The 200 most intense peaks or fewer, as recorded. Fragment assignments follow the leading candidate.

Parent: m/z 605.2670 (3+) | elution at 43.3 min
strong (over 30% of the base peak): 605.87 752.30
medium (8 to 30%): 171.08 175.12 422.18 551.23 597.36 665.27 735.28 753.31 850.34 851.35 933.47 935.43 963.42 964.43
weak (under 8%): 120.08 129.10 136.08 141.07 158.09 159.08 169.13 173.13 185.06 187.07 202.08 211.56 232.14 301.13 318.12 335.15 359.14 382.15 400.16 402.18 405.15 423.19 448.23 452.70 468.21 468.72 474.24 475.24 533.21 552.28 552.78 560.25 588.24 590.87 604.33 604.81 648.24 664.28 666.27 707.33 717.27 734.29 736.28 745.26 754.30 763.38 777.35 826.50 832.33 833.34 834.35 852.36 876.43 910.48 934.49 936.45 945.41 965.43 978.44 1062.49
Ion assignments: [(752.30, "y6"), (850.34, "b7"), (963.42, "b8"), (422.18, "y3"), (665.27, "y5"), (851.35, "b7 iso1"), (551.23, "y4"), (753.31, "y6 iso1"), (175.12, "y1"), (964.43, "b8 iso1"), (935.43, "a8"), (400.16, "int(HFD)"), (1062.49, "b9"), (588.24, "b5"), (159.08, "a2"), (335.15, "y2"), (734.29, "y6-18"), (120.08, "imm(F)"), (834.35, "y7-17"), (533.21, "y4-18"), (666.27, "y5 iso1"), (945.41, "b8-18"), (187.07, "b2"), (402.18, "int(TYH)"), (405.15, "y3-17"), (202.08, "int(SN)"), (318.12, "y2-17"), (136.08, "imm(Y)"), (648.24, "y5-17"), (965.43, "b8 iso2"), (560.25, "a5"), (423.19, "y3 iso1"), (158.09, "y1-17"), (832.33, "b7-18"), (301.13, "int(YH)")]
Candidate sequences:
#1 GETYHFDIVSNESC(+57.02)R [99%]
Modified residues: carbamidomethylation on C14; Molecular formula: C76H112N22O28S; Calculated mass: 1812.7737 Da; Intensity explained: 56%; Backbone bonds with an ion: 10 of 14; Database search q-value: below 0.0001; Source protein: 6,7-dimethyl-8-ribityllumazine synthase 1 (ribH1, Q57DY1); Residues: 86-100; Residues whose order the peaks leave open: G1-E2, T3-H5, F6-D7

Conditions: Origin (species): Brucella abortus. The sample: strain: 104-M; material: cells. The proteins were cleaved with trypsin. Spectrometer: Q Exactive.